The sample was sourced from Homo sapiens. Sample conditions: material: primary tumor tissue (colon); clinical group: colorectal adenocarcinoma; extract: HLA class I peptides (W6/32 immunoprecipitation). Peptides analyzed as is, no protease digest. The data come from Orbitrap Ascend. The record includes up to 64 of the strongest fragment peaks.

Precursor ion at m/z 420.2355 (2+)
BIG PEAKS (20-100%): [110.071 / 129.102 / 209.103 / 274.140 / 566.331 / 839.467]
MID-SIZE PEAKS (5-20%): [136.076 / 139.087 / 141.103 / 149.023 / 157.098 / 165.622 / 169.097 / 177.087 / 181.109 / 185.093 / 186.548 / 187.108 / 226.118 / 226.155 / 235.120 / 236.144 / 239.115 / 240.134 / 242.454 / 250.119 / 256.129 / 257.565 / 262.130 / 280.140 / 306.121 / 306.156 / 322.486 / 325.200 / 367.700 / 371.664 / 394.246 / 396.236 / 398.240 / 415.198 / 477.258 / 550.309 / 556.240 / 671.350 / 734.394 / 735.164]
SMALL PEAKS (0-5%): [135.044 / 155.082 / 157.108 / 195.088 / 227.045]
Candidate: KPTAPAPSA (prob. 98%)
Chemical formula: C37H62N10O12
Backbone bonds with an ion: 4 of 8
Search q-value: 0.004
From protein: Protein AF-17 (MLLT6, P55198)
Residues: 371-379
Species: Homo sapiens
Observed mass: 838.456 Da
Order taken from the database: K1-P2, T3-A4, P5-A6, S8-A9
Fragment assignments:
y2	177.087
b2	226.155
internal APA	240.134
y3-H2O	256.129
y3	274.140
b4	398.240
b6	566.331
prec	839.467